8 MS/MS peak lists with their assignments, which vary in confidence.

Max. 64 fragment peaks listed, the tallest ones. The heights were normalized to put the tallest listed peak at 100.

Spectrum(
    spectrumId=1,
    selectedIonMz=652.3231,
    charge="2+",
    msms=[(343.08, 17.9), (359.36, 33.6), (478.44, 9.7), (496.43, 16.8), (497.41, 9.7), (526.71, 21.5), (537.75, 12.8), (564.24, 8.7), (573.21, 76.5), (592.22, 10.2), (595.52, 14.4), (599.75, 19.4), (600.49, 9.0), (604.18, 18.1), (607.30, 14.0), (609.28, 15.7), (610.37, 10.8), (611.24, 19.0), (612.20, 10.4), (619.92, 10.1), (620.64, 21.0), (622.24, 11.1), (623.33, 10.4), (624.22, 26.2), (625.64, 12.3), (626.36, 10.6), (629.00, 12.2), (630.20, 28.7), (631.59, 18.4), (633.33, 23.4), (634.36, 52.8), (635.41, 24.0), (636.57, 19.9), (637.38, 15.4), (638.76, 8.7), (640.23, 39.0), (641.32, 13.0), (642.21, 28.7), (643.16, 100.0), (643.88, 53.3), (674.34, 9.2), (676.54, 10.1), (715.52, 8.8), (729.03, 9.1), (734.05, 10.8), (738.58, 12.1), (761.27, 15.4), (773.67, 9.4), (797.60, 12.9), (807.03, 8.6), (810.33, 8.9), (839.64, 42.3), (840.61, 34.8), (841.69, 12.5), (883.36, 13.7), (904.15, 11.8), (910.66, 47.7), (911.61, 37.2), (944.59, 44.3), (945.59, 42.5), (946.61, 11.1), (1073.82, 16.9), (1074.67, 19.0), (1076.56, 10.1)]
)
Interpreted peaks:
359.36	y3+
496.43	y4+
573.21	y10++
609.28	y5+
643.16	p-H2O++
738.58	y6+
839.64	y7+
910.66	y8+
944.59	b9+
1073.82	y9+
Interpretation: SAAYATELHPDK picked at isotope +1 [99%]
Modified residues: none
Chemical formula: C57H87N15O20
Calculated mass: 1301.6252 Da
Observed mass: 1302.632 Da (M+1 peak)

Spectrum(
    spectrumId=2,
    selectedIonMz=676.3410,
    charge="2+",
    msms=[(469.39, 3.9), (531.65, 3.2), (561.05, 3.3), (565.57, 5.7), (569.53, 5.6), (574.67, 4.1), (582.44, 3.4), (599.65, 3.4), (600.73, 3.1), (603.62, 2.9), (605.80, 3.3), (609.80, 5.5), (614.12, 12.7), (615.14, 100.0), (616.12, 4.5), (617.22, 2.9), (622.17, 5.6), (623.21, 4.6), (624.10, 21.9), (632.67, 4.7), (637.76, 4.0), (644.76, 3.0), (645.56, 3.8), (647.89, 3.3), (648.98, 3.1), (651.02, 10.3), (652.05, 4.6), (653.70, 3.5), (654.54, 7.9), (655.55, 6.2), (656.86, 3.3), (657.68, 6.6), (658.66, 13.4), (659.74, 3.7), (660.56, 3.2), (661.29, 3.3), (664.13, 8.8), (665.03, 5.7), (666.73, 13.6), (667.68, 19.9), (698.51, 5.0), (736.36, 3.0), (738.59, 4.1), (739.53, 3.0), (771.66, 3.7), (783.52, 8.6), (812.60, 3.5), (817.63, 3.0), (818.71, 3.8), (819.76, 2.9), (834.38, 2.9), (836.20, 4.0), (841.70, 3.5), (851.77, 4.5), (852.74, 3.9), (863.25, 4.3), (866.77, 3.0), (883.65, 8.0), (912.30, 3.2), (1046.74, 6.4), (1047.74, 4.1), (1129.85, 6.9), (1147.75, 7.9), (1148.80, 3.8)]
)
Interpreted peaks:
469.39	y4+
569.53	b5+
654.54	y7+
667.68	p-H2O++
698.51	b6+
738.59	b7-NH3+
783.52	y8+
812.60	b8+
883.65	b9+
1046.74	b10+
1047.74	b10+ 13C
1147.75	b11+
1148.80	b11+ 13C
Interpretation: VLNLEEGGAYTVS [99%]
Modified residues: none
Chemical formula: C59H94N14O22
Calculated mass: 1350.6667 Da
Precursor error: +0.5 ppm
Observed mass: 1350.667 Da

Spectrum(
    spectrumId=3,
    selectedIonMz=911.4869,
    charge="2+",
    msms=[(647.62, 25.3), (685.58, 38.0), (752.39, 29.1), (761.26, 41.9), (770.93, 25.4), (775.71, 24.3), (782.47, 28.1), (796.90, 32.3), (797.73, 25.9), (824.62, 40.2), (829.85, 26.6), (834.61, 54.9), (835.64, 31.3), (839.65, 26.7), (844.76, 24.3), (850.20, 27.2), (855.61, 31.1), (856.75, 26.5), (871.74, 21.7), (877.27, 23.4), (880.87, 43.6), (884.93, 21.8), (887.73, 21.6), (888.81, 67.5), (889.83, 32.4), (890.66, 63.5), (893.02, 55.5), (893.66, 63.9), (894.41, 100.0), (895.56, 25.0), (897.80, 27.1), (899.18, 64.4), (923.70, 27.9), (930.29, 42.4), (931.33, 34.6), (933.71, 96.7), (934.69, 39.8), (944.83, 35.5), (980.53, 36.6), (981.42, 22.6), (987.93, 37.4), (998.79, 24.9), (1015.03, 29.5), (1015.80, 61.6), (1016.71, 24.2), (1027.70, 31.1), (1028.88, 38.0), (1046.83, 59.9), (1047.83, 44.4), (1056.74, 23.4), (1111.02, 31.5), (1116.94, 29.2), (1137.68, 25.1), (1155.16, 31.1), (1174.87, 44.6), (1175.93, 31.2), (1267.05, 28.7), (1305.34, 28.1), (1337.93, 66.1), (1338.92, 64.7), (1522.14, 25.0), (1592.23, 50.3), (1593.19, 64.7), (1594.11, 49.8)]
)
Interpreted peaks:
647.62	b6+
775.71	b7+
834.61	y8+
835.64	y8+ 13C
871.74	b8-NH3+
888.81	b8+
889.83	b8+ 13C
933.71	y9+
934.69	y9+ 13C
987.93	b9+
1046.83	y10+
1047.83	y10+ 13C
1174.87	y11+
1175.93	y11+ 13C
1337.93	y12+
1338.92	y12+ 13C
Interpretation: VTGLLYQIVDDVADATK picked at isotope +1 [65%]
Observed mass: 1820.959 Da (M+1 peak)

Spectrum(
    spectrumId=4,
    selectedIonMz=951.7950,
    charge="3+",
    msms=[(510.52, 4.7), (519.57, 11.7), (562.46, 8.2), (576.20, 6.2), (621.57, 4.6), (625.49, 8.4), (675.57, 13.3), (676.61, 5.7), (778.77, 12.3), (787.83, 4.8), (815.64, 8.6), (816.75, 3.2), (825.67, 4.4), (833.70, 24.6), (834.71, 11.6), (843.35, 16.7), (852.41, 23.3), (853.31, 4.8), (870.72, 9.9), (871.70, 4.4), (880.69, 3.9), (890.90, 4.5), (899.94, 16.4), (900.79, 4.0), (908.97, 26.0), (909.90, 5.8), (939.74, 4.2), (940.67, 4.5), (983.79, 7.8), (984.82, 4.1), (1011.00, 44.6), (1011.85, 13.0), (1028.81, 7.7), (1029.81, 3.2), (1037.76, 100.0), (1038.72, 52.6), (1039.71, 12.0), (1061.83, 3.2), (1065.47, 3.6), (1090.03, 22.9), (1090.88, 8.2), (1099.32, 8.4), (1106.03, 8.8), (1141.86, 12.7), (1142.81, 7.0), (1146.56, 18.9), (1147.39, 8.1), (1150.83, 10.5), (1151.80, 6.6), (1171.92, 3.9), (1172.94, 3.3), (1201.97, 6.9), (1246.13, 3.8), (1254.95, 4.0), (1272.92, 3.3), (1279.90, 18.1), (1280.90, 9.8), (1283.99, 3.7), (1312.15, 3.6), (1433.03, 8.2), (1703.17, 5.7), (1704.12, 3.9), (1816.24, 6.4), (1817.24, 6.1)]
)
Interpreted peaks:
510.52	y4+
519.57	y9++
562.46	b5+
576.20	y10++
625.49	y5+
675.57	b6+
676.61	b6+ 13C
815.64	b8-H2O+
816.75	b8-H2O+ 13C
825.67	y7+
833.70	b8+
834.71	b8+ 13C
852.41	b16++
908.97	b17++
940.67	y8+
1011.00	y18++
1037.76	y9+
1038.72	y9+ 13C
1061.83	y19++
1090.03	y20++
1146.56	y21++
1150.83	y10+
1151.80	y10+ 13C
1279.90	y11+
1280.90	y11+ 13C
Interpretation: FEEGVIGTPQ(deam)LTDSVELPDTVDFMGR [90%]
Modified residues: deamidation on Q10
Chemical formula: C125H193N29O45S
Calculated mass: 2852.3426 Da
Precursor error: +7.2 ppm
Observed mass: 2852.363 Da

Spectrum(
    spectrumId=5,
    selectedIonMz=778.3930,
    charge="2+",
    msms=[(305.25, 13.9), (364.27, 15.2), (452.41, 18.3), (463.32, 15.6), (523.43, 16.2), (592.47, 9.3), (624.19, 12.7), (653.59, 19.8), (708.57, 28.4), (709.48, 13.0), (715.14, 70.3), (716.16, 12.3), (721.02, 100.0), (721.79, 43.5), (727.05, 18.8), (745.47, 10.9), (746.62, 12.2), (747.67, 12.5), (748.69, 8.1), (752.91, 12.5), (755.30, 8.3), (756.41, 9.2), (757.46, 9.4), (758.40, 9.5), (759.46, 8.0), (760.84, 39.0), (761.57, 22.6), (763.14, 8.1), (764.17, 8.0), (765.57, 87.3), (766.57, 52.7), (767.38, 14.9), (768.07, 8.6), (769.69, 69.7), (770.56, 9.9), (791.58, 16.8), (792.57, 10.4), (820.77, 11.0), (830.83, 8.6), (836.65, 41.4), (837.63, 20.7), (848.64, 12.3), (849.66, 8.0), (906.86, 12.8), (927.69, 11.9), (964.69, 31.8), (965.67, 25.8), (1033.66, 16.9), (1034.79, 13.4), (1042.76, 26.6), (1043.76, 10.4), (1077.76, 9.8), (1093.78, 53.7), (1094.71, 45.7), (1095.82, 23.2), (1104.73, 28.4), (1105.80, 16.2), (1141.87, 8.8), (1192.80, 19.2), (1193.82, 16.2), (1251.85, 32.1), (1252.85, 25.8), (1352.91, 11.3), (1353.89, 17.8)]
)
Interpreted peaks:
305.25	y3+
364.27	b3+
452.41	y4+
463.32	b4+
523.43	y5+
592.47	b5+
653.59	y13++
708.57	y7+
709.48	y7+ 13C
765.57	y8+
766.57	y8+ 13C
769.69	p-H2O++
791.58	b7+
792.57	b7+ 13C
836.65	y9+
837.63	y9+ 13C
848.64	b8+
849.66	b8+ 13C
964.69	y10+
1033.66	b10+
1034.79	b10+ 13C
1093.78	y11+
1094.71	y11+ 13C
1104.73	b11+
1105.80	b11+ 13C
1192.80	y12+
1193.82	y12+ 13C
1251.85	b12+
1252.85	b12+ 13C
1352.91	b13+
Interpretation: SYLVEQAGGQAFTGK [99%]
Modified residues: none
Chemical formula: C69H106N18O23
Calculated mass: 1554.7678 Da
Precursor error: +2.3 ppm
Observed mass: 1554.771 Da

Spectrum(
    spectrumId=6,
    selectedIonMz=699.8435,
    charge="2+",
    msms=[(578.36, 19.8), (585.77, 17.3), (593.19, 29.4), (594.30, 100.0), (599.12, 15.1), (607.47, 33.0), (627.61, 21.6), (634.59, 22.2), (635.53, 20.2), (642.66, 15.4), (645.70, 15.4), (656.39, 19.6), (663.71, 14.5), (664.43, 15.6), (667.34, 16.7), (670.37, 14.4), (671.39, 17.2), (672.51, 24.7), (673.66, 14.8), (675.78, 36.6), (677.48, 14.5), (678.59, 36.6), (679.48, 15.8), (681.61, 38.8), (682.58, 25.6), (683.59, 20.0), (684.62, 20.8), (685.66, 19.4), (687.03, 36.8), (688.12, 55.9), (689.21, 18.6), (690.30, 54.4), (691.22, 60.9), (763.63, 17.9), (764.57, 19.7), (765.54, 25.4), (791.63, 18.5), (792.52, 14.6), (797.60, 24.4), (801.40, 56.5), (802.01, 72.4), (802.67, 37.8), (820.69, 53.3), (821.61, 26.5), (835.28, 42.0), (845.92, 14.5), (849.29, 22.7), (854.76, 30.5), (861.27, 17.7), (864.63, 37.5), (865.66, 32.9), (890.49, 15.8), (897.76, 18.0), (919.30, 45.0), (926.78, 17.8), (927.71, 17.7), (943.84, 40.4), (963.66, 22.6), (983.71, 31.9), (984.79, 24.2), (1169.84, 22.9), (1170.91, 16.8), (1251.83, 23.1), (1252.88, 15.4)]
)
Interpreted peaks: no ion series assigned
Interpretation: none found
Observed mass: 1397.672 Da

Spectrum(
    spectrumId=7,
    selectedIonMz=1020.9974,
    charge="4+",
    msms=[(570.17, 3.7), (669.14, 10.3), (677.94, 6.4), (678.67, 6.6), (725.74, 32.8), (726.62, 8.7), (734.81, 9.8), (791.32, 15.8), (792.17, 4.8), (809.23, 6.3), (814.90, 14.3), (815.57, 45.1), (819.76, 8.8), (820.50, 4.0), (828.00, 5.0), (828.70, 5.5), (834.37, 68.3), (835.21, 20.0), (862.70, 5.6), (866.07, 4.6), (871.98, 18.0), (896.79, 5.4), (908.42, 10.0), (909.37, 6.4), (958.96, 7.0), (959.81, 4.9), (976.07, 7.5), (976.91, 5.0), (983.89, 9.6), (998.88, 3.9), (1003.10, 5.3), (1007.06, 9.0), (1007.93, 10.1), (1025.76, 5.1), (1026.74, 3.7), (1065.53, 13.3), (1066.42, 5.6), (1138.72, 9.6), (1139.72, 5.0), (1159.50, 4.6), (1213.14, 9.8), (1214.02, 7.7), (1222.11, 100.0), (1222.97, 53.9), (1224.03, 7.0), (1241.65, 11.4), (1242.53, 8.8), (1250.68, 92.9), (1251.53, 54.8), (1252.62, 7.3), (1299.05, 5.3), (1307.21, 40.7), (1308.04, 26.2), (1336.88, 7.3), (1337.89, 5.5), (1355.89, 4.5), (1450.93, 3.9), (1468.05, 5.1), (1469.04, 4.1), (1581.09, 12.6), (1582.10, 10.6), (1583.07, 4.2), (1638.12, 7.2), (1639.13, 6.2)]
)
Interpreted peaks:
834.37	y24+++
871.98	y25+++
908.42	y17++
958.96	y18++
1007.06	y19-H2O++
1065.53	y20++
1138.72	b10+
1139.72	b10+ 13C
1213.14	y23-H2O++
1222.11	y23++
1241.65	y24-H2O++
1250.68	y24++
1307.21	y25++
Interpretation: NPAYSDTLYIDTLIGPDTVNTM(ox)PGN(deam)ALEAFVDHGTLAR picked at isotope +1 [40%] or NPAYSDTLYIDTLIGPDTVN(deam)TM(ox)PGNALEAFVDHGTLAR picked at isotope +1 [30%]
Observed mass: 4079.960 Da (M+1 peak)

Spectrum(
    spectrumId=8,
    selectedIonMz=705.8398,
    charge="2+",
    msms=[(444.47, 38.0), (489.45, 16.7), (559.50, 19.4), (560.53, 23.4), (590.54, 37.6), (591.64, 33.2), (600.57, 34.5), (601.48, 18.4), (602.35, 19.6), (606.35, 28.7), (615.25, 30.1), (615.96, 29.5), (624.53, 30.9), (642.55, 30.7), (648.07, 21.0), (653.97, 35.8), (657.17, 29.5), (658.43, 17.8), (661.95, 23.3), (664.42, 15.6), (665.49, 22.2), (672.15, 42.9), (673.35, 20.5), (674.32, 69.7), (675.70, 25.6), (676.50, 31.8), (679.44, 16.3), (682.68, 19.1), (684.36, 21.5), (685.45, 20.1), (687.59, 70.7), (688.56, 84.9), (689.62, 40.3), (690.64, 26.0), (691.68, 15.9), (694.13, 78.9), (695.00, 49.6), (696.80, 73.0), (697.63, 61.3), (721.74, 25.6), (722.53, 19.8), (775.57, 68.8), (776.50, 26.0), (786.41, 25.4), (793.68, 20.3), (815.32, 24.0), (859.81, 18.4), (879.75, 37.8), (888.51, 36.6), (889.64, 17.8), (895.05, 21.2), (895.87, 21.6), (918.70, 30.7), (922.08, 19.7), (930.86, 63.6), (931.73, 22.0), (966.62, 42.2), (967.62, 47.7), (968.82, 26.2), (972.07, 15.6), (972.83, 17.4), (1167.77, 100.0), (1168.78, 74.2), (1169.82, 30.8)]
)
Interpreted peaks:
444.47	y4+
559.50	y5+
930.86	y8+
931.73	y8+ 13C
966.62	b8+
Interpretation: TQYSFSHDPSLK picked at isotope +1 [45%]
Observed mass: 1409.665 Da (M+1 peak)

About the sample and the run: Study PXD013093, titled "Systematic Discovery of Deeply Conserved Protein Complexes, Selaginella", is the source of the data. The sample originates from Selaginella moellendorffii. Protein digestion was performed with trypsin. MS used: Orbitrap Fusion Lumos. The fragment scans are low resolution (about ±0.5 m/z).